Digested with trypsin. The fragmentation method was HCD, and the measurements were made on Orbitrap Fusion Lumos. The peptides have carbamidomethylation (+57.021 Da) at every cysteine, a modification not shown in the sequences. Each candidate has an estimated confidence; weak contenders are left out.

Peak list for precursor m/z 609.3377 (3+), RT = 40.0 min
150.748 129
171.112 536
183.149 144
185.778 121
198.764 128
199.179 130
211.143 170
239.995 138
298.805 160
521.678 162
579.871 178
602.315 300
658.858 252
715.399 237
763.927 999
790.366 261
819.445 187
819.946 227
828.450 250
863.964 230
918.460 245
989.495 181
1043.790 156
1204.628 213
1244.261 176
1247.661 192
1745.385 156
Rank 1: VAEPLITLAKEDSVANR
Conf.: almost certain, 99%
Modified residues: none
Chemical formula: C79H136N22O27
Bond coverage: 9 of 16
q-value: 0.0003
Residues the ladder does not order: T7-L8, E11-R17
Explained peaks: b2 171.112, PL-CO internal 183.149, PL internal 211.143, y11^2+ 602.315, y12^2+ 658.858, y13^2+ 715.399, y14^2+ 763.927, y7 790.366, y15-H2O^2+ 819.445, y15-H2O^2+ iso1 819.946, y15^2+ 828.450, y16^2+ 863.964, y8 918.460, y9 989.495